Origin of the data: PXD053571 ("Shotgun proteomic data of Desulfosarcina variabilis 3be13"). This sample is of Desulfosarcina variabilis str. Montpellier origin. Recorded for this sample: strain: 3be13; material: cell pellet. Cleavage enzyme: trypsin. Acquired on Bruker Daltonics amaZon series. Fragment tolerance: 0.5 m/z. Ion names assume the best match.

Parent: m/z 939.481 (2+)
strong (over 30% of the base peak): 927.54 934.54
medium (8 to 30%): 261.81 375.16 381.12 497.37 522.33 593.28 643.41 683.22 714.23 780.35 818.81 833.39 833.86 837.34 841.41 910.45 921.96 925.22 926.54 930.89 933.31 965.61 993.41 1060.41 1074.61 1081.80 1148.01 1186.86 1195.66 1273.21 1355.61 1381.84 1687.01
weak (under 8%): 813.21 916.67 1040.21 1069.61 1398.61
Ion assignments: y(3) +IDK 375.16, y(4) +F 522.33, y(5) +A 593.28, y(7) +PF 837.34, y(8) +P 934.54, y(9) +F 1081.80, y(10) +N 1195.66, y(12) +DA 1381.84, y(15)^2+ +NGI 833.39, b(5) 497.37, b(7) +DA 683.22, b(8)-17 780.35, b(9)-18 926.54, b(9)-17 927.54
Putative peptide: LVNGIDANFPPFAFIDK
How sure: very high
Lower-ranked matches: none close
Formula: C90H132N20O24; Monoisotopic mass: 1876.9723 Da; Explained intensity: 52%; Bonds covered: 9 of 16; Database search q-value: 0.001; Measured neutral mass: 1876.947 Da; Order not shown by the fragments: L1-V2, N3-I5, D6-A7, P11-F12, I15-K17